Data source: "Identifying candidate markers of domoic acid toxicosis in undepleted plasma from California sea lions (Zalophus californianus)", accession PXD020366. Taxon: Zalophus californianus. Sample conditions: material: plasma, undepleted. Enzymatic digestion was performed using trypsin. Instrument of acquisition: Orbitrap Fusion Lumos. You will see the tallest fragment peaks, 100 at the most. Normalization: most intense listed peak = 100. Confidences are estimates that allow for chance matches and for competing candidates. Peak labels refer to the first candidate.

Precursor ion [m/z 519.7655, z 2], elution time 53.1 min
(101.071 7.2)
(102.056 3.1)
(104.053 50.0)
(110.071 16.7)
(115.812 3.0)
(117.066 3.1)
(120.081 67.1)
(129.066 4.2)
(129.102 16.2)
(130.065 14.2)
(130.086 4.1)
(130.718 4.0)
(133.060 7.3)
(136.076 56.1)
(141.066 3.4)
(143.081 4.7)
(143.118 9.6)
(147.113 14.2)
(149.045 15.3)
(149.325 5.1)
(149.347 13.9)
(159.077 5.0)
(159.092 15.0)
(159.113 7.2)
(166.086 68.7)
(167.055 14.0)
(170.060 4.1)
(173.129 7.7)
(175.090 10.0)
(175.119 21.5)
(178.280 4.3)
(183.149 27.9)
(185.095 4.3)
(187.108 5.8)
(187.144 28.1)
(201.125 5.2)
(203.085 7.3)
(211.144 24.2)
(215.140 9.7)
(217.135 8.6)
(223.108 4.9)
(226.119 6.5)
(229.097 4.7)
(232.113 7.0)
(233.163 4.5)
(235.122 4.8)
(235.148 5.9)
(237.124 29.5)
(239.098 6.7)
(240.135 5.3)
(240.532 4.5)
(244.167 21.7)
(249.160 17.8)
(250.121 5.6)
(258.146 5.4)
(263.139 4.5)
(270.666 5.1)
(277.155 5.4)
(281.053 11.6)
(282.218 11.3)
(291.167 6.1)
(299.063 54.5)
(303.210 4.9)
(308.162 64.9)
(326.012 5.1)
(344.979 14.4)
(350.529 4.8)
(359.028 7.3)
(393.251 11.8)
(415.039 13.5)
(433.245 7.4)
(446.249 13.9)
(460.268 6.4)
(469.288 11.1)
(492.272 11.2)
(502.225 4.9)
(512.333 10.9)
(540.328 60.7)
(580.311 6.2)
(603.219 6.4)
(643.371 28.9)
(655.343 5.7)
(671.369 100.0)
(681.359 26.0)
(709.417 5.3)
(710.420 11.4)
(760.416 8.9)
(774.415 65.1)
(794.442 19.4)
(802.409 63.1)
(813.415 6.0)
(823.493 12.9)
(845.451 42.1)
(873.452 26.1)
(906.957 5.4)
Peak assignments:
166.086 → y1 +F
237.124 → y2 +A
469.288 → b4
235.148 → b4^2
540.328 → b5 +A
270.666 → b5^2
671.369 → b6 +M
802.409 → b7 +M
873.452 → b8 +A
512.333 → a5
643.371 → a6
774.415 → a7
845.451 → a8
101.071 → imm(Q)
104.053 → imm(M)
120.081 → imm(F)
Top candidate: RLAQAMMAF [fairly high]
Modifications: none
Monoisotopic mass: 1037.5150 Da
Precursor mass error: +1.4 ppm
Protein match: Alpha-2-antiplasmin isoform X1 (SERPINF2, A0A6J2B382)
Observed mass: 1037.516 Da
Peptide ends: one end was not made by the enzyme
Residues whose order the peaks leave open: R1-Q4